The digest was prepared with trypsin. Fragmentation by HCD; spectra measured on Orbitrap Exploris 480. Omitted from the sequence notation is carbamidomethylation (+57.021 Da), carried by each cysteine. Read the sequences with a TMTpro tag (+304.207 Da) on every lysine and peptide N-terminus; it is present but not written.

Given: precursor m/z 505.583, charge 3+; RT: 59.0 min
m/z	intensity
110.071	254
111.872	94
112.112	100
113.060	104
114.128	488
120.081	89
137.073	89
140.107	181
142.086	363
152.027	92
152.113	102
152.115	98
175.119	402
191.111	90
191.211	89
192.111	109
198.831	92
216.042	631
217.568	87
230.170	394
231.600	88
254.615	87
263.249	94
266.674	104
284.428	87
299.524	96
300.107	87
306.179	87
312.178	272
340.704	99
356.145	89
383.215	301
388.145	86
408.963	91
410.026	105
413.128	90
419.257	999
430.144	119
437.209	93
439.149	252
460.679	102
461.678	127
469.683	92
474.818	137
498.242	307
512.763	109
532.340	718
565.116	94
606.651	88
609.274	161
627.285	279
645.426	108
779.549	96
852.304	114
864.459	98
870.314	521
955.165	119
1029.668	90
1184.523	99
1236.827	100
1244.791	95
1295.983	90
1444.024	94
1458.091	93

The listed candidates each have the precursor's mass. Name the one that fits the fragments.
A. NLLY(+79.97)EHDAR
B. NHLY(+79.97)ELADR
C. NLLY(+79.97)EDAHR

C

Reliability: near certain
Assigned peaks:
imm. H: 110.071
y1: 175.119
y3²⁺: 192.111
imm. Y(ph): 216.042
y2: 312.178
y3: 383.215
b1: 419.257
y4: 498.242
b2: 532.340
y5-H2O: 609.274
y5: 627.285
b3: 645.426
y6-H2O: 852.304
y6: 870.314